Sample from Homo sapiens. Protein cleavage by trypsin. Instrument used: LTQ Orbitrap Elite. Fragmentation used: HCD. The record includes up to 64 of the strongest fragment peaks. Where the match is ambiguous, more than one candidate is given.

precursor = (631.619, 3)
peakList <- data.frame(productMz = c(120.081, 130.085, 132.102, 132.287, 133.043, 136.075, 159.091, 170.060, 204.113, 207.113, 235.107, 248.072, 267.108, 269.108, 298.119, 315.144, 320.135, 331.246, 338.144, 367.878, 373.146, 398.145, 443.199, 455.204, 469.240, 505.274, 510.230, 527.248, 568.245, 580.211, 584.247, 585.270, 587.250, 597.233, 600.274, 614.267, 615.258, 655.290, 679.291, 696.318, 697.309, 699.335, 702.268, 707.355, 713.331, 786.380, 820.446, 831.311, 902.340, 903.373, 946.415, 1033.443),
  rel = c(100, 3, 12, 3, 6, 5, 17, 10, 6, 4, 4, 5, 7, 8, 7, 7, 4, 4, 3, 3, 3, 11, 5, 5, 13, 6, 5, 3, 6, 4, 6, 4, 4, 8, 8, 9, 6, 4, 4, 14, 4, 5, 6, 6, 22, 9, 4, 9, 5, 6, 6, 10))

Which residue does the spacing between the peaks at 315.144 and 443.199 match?
The interval measures 128.055 and matches glutamine (Q), residue mass 128.059.

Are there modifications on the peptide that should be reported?
Yes, specifically carbamidomethylation on C9.

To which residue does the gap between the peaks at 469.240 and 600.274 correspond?
The spacing comes out at 131.034. That corresponds to methionine (M), residue mass 131.040.

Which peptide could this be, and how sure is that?
WQQGNVFSC[Carbamidomethyl]SVMHEAL
Reliability: 99%

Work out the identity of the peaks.
120.081 -> imm F, 132.102 -> y1, 133.043 -> imm C(cam), 159.091 -> imm W, 207.113 -> int FS-CO, 235.107 -> int FS, 267.108 -> int HE, 269.108 -> int MH, 298.119 -> b2-NH3, 315.144 -> b2, 320.135 -> int HEA-H2O, 338.144 -> int HEA, 398.145 -> int MHE, 443.199 -> b3, 455.204 -> int SVMH, 469.240 -> y4, 597.233 -> b5-NH3, 600.274 -> y5, 614.267 -> b5, 696.318 -> b6-NH3, 697.309 -> y12²⁺, 713.331 -> b6, 786.380 -> y7, 946.415 -> y8, 1033.443 -> y9

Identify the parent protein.
Immunoglobulin gamma-1 heavy chain (P0DOX5), residues 419 to 434 (not unique: other genes encoding it, 2).

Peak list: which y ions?
y1, y4, y5, y7, y8, y9 and y12.